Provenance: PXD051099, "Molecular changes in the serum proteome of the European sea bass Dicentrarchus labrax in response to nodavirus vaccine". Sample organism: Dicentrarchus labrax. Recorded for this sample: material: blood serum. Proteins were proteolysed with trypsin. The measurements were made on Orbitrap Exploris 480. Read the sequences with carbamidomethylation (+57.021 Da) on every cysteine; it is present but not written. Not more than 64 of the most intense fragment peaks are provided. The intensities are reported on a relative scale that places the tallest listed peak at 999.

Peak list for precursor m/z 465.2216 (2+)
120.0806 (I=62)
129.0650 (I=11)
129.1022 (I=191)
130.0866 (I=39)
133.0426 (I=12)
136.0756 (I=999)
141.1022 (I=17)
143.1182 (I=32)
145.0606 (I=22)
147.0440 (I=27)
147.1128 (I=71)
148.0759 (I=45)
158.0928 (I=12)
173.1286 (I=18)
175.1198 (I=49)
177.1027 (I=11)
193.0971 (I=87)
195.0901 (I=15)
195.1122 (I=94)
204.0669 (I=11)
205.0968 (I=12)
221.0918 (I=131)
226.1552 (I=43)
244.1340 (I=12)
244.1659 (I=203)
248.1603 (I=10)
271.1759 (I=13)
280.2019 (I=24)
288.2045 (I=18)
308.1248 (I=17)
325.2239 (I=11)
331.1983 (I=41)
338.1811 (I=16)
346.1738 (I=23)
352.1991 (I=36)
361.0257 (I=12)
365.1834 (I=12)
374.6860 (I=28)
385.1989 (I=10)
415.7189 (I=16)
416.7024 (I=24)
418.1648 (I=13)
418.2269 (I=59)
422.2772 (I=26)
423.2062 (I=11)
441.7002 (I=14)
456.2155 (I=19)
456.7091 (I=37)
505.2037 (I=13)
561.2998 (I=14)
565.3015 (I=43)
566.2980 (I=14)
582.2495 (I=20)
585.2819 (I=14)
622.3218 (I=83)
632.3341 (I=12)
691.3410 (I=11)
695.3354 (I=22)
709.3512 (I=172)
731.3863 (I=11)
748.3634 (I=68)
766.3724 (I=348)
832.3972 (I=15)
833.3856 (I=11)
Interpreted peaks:
120.0806,F immonium
129.1022,y1-H2O
130.0866,y1-NH3
136.0756,Y immonium
145.0606,int. GS
147.1128,y1
177.1027,int. GF-CO
193.0971,a2
205.0968,int. GF
221.0918,b2
226.1552,y2-H2O
244.1659,y2
308.1248,b3
331.1983,y3
346.1738,y7-H2O++
374.6860,y8-H2O++
418.2269,y4
456.2155,prec-H2O++
456.7091,prec-NH3++
565.3015,y5
622.3218,y6
691.3410,y7-H2O
709.3512,y7
748.3634,y8-H2O
766.3724,y8
Candidate sequences:
1) YGSGFSSPK - very high, 99%
Modified residues: none
Elemental formula: C42H60N10O14
Monoisotopic mass: 928.4290 Da
Precursor error: -0.4 ppm
Share of listed intensity explained: 79%
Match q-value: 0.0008
Precursor neutral mass: 928.429 Da
Peptide ends: one end was not made by the enzyme
Stretches of unproven order: none